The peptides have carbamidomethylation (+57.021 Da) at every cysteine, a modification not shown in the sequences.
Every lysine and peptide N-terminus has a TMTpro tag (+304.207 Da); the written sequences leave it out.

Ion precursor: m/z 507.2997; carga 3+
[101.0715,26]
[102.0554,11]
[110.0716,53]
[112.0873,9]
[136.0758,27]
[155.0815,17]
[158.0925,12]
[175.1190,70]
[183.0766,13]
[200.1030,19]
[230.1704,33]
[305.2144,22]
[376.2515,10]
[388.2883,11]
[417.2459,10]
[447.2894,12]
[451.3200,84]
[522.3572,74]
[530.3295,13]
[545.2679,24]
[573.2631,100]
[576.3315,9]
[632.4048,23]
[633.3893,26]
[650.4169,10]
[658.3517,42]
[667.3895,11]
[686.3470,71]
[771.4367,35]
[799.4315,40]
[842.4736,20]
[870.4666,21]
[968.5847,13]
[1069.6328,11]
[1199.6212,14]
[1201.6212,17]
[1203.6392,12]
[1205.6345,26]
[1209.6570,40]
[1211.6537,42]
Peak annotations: y1+ (175.1190); b3+ (968.5847); b4+ (1069.6328); y1-NH3+ (158.0925); imm(R-NH3) (112.0873); imm(Y) (136.0758); whole tag (305.2144)
Proposed sequence: KACTYIR (0.70) / APGAPGGGQAK picked at isotope +1 (0.05)
Different peptides fit this precursor.
Observed mass: 1518.877 Da

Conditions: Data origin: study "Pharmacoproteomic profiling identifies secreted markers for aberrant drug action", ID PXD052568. Source organism: Homo sapiens. The study profiled the effects of 46 drugs and 8 tool compounds with different levels of liver-injury concern on the secretome of HepaRG hepatocyte-like cells, using TMT-based proteomics. Intracellular thermal proteome profiling was used to link dysregulated mechanisms to extracellular markers. Recorded for this sample: strain: HepaRG. Digestion enzyme: trypsin.